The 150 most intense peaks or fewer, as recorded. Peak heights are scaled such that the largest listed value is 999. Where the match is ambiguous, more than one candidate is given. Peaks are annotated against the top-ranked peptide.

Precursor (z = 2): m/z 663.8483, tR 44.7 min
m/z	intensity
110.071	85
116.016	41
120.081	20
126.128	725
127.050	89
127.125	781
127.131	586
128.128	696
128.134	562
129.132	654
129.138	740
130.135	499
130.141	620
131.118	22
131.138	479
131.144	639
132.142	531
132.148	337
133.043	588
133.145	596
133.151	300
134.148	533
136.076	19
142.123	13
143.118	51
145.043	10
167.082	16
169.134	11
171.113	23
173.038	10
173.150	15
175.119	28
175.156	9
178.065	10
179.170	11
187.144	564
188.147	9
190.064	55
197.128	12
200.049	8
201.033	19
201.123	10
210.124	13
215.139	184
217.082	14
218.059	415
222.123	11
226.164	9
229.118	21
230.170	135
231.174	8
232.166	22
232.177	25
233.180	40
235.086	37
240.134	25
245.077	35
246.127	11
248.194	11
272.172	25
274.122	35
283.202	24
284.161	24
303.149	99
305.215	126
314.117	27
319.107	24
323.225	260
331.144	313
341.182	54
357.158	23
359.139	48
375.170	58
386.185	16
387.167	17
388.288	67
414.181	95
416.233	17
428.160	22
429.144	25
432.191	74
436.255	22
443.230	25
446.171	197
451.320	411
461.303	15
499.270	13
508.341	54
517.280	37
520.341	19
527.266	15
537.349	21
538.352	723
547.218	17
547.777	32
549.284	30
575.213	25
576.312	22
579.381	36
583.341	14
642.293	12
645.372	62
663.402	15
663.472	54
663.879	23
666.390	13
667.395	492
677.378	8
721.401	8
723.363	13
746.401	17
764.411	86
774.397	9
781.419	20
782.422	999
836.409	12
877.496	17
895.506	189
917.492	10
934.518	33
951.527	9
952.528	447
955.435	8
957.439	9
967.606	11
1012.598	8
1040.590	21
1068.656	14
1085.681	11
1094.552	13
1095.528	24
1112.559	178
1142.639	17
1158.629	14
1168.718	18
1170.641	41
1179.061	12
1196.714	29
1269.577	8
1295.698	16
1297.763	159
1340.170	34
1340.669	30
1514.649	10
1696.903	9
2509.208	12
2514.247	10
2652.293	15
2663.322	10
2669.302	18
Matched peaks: y_1+ +K[+304.2071] 451.320; y_2+ +S 538.352; y_3+ +E 667.395; y_4+ +D 782.422; y_5+ +L 895.506; y_6+ +G 952.528; y_7+ +C[+57.0215] 1112.559; b_2+ +TL 215.139; b_3+ +C[+57.0215] 375.170; b_4+ +G 432.191; y_2-H2O+ 520.341; y_4-H2O+ 764.411; y_5-H2O+ 877.496; y_6-H2O+ 934.518; y_7-H2O+ 1094.552; y_7-NH3+ 1095.528; y_7-H2O++ 547.777; b_2-H2O+ 197.128; b_3-H2O+ 357.158; b_4-H2O+ 414.181; b_5-H2O+ 527.266; b_6-H2O+ 642.293; a_2+ 187.144; internal GL-CO 143.118; internal GL 171.113; internal C[+57.0215]G-CO 190.064; internal LD-CO 201.123; internal ES 217.082; internal C[+57.0215]G 218.059; internal LD 229.118; internal DE 245.077; internal LC[+57.0215]-CO 246.127; internal LC[+57.0215] 274.122; internal LC[+57.0215]G 331.144; internal C[+57.0215]GLD 446.171; immonium C(cam) 133.043; tag ion 305.215; reporter 126.128; reporter 127.125; reporter 127.131; reporter 128.128; reporter 128.134; reporter 129.132; reporter 129.138; reporter 130.135; reporter 130.141; reporter 131.138; reporter 131.144; reporter 132.142; reporter 132.148; reporter 133.145; reporter 133.151; reporter 134.148; a_2+ iso1 188.147
Putative peptide: TLC[+57.0215]GLDESK[+304.2071] (99%)
Modified residues: carbamidomethylation on C3 and a TMTpro tag on K9; Calculated mass: 1325.6822 Da; Mass error: -0.1 ppm; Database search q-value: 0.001; Protein: Lon protease homolog, mitochondrial (Lonp1, Q924S5); Position in protein: 670-678; Species: Rattus norvegicus

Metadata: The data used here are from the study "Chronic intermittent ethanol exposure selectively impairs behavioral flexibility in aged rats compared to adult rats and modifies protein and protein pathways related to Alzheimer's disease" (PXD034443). Sample source (organism): Rattus norvegicus. Sample details: material: hippocampus; time: young adult (8 weeks old at start); tmt mix: ethanol gavage and water gavage rats; fraction: 12. For digestion, trypsin was used. Instrument for these spectra: Q Exactive HF.